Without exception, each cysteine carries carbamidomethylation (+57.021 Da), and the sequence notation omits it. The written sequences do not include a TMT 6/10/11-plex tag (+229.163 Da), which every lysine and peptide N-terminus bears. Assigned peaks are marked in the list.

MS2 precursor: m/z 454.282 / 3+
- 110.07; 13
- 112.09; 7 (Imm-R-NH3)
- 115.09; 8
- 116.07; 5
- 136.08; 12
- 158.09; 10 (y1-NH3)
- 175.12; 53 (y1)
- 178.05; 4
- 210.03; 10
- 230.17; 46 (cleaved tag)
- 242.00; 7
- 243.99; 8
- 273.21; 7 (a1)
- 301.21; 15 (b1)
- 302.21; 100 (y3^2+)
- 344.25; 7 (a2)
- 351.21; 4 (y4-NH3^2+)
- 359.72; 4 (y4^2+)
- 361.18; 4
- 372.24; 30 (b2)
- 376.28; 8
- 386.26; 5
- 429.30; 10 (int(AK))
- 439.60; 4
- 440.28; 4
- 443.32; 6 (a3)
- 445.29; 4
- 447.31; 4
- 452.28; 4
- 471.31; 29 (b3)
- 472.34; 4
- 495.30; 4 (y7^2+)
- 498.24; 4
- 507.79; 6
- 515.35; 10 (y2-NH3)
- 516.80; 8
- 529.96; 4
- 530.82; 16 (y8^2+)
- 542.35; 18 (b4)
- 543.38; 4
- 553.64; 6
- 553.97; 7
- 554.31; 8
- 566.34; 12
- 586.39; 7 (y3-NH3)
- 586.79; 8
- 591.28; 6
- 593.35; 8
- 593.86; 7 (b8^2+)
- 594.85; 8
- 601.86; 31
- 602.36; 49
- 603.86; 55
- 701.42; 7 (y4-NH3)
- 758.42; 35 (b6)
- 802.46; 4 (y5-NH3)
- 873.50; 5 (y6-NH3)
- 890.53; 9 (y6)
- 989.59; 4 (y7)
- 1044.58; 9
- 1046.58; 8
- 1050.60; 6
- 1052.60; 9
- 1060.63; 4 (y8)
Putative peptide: AAVATDAKR 99%
Modifications: only the fixed ones | Formula: C53[13C]8H107N15[15N]2O17 | Protein's organism: Mus musculus | Residues the ladder does not order: A7-K8

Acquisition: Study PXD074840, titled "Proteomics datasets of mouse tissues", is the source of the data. Derived from Mus musculus. Sample conditions: strain: C57BL/6N; sex: male and female mixed in TMT set. Enzyme used for proteolysis: trypsin. Instrument = Orbitrap Exploris 240; fragmentation = HCD.